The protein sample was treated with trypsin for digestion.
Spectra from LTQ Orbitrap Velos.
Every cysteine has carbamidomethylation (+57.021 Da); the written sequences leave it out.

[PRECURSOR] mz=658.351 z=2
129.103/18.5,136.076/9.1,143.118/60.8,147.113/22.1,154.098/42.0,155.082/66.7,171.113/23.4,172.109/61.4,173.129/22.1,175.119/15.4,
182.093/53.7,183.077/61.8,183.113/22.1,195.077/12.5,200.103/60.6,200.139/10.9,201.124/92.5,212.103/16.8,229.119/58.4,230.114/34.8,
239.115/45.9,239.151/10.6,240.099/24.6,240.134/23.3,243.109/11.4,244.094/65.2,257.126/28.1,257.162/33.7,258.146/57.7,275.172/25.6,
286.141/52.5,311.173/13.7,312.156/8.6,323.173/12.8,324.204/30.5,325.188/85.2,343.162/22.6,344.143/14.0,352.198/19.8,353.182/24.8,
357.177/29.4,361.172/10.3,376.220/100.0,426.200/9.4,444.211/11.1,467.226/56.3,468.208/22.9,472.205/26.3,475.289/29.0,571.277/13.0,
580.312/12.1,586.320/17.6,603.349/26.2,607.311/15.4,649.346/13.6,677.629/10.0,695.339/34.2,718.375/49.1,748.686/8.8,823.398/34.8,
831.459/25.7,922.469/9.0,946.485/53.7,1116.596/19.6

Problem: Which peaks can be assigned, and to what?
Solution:
y3: 376.220
int VT: 201.124
int DQ: 244.094
b2-NH3: 183.077
a2: 172.109
int GI-CO: 143.118
b2: 200.103
int ID: 229.119
y2-NH3: 258.146
b5-H2O: 467.226
y8: 946.485
b2-H2O: 182.093
int GID: 286.141
y6: 718.375
b3-H2O: 239.115
int TQ: 230.114
b8-H2O: 823.398
b7-H2O: 695.339
y2-H2O: 257.162
int IDQ: 357.177
y4: 475.289
b3: 257.126
int DIDQ: 472.205
y5: 603.349
y7: 831.459
y2: 275.172
b4-NH3: 353.182
b3-NH3: 240.099
int GI: 171.113
b5-NH3: 468.208
int DQV: 343.162
int VT-CO: 173.129
int VT-H2O: 183.113
y1: 147.113
b4-H2O: 352.198
y10: 1116.596
y1-H2O: 129.103
y5-NH3: 586.320
int TQ-H2O: 212.103
precursor-H2O^2+: 649.346
b6-H2O: 580.312
int DQVT: 444.211
b9-H2O: 922.469

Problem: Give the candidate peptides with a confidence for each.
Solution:
#1 QAGIDIDQVTQK 0.99

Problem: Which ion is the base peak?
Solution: m/z 376.220 is due to y3, that is, the last 3 residues (TQK), charge 1+.

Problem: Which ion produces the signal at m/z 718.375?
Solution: The peak at m/z 718.375 is y6: the last 6 residues (DQVTQK), charge 1+.

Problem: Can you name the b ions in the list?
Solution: b2 and b3.